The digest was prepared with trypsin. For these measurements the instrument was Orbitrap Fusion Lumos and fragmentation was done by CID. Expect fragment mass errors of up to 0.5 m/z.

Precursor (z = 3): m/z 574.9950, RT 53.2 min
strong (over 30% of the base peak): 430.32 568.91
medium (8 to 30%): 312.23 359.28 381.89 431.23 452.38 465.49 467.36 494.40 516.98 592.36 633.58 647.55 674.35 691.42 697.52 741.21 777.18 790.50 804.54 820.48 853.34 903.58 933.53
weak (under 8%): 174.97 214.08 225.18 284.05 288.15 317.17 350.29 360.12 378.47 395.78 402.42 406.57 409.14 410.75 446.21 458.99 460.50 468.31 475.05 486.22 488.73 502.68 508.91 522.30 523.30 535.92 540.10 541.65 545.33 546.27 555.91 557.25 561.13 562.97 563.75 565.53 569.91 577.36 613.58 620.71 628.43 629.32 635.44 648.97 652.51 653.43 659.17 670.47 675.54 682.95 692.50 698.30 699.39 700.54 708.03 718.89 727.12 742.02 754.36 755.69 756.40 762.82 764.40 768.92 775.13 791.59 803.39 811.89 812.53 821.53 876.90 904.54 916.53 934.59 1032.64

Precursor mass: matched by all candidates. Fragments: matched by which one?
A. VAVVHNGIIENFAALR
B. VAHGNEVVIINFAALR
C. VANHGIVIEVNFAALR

A. Matched b and y ions: 23 for A, 19 for B and 21 for C.

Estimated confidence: very strong, 99%
Fragment assignments: 288.15 [y2], 359.28 [y3], 360.12 [y3 M+1], 395.78 [b8 2+], 430.32 [y4], 431.23 [y4 M+1], 452.38 [b9 2+ or y12 3+], 467.36 [y8 2+], 516.98 [b10 2+], 568.91 [precursor-H2O 3+], 577.36 [y5], 592.36 [a6], 647.55 [b12 2+], 682.95 [b13 2+], 691.42 [y6], 692.50 [y6 M+1], 777.18 [y14 2+], 790.50 [b8], 791.59 [b8 M+1], 812.53 [y15 2+], 820.48 [y7], 821.53 [y7 M+1], 903.58 [b9], 904.54 [b9 M+1], 933.53 [y8], 934.59 [y8 M+1], 1032.64 [b10]